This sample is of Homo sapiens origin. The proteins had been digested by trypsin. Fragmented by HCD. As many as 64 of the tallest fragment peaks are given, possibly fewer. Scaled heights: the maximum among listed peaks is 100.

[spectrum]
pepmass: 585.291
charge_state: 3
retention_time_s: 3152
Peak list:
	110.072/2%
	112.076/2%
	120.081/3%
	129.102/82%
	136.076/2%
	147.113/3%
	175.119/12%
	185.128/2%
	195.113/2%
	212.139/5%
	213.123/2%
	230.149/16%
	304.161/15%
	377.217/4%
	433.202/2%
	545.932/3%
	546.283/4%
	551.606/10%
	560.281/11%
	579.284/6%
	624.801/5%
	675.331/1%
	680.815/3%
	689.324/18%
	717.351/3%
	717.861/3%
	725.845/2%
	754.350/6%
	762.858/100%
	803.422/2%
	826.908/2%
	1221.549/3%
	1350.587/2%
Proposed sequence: TKFEEC(cam)RKEIEER (high)
Modified residues: carbamidomethylation on C6
Theoretical neutral mass: 1752.8465 Da
Explained intensity: 68%
Precursor neutral mass: 1752.851 Da
Assignments:
120.081  immonium F
175.119  y1
212.139  b2-H2O
213.123  b2-NH3
230.149  b2
304.161  y2
377.217  b3
433.202  y3
546.283  y4
551.606  y12^3+
560.281  y8^2+
579.284  p-H2O^3+
624.801  y9^2+
675.331  y5
680.815  y10-NH3^2+
689.324  y10^2+
725.845  b11^2+
754.350  y11-NH3^2+
762.858  y11^2+
803.422  y6
826.908  y12^2+